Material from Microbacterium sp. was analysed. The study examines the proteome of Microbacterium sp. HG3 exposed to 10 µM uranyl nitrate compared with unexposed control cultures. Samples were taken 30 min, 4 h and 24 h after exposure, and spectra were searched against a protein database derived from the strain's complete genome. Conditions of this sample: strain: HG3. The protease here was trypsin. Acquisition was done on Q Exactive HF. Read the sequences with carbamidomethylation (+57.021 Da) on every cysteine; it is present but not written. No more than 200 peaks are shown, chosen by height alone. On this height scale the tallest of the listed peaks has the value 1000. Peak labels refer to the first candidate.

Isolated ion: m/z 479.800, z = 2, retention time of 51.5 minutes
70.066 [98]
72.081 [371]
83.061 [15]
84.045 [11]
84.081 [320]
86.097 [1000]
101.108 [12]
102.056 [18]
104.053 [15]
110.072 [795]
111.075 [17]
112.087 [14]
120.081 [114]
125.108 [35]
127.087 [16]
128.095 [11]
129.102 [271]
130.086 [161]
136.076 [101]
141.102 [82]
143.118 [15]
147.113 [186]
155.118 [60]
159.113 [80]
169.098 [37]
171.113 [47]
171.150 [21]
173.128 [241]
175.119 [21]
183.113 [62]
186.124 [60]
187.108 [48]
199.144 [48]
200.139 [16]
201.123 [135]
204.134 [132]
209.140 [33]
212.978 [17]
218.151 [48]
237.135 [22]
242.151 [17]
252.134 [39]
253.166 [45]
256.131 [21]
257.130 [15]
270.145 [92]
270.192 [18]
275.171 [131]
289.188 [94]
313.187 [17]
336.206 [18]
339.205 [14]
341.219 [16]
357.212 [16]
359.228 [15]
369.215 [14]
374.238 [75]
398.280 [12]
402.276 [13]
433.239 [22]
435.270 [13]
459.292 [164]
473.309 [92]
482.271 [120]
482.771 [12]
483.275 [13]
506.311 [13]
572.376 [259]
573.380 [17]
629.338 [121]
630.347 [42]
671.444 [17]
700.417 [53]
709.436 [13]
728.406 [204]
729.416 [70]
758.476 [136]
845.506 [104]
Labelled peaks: y1 +K 147.113 | y2 +A 218.151 | y3 +A 289.188 | y5 +GL 459.292 | y6 +L 572.376 | y7 +V 671.444 | y8 +S 758.476 | y9 +S 845.506 | b2 +LS 201.123 | y1-H2O 129.102 | y1-NH3 130.086 | y2-H2O 200.139 | b2-H2O 183.113 | b3-H2O 270.145 | b4-H2O 369.215 | a2 173.128 | internal LG-CO 143.118 | internal SV-CO 159.113 | internal SV-H2O 169.098 | internal LG 171.113 | internal SV 187.108 | internal GLA 242.151 | internal GLAA 313.187 | internal SVLG 357.212 | imm(V) 72.081 | imm(K-NH3) 84.081 | imm(L/I) 86.097 | imm(K) 101.108 | y6 iso1 573.380
Shortlist: {"LSSVLGLAAK": "secure"}
Modifications: none
Intensity explained: 57%
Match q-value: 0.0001
Precursor neutral mass: 957.585 Da